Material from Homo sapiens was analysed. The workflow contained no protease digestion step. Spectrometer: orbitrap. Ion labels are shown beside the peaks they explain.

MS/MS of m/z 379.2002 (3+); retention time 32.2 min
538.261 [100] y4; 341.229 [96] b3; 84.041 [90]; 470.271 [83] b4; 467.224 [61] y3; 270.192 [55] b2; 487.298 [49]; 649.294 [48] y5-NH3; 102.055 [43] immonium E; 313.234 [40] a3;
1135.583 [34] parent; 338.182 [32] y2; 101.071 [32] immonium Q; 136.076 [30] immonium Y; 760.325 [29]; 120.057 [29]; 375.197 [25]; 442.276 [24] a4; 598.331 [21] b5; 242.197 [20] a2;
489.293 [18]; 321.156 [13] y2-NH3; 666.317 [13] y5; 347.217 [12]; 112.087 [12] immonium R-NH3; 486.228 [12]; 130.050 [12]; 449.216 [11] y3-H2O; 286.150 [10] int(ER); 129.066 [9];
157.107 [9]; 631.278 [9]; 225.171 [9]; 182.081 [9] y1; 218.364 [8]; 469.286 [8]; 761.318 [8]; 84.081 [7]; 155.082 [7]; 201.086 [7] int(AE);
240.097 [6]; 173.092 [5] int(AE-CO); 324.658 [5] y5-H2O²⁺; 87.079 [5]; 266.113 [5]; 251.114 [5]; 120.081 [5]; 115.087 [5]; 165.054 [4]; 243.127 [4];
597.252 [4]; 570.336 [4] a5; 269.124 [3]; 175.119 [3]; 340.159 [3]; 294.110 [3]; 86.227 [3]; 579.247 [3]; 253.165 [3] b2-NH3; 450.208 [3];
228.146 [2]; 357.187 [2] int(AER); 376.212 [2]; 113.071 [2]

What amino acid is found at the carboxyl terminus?
Tyrosine (Y).

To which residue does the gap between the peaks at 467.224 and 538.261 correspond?
Difference 71.037, in line with alanine (A) (residue mass 71.037).

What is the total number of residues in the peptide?
Length: 9 residues.

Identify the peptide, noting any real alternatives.
#1 RLAEQAERY - 0.99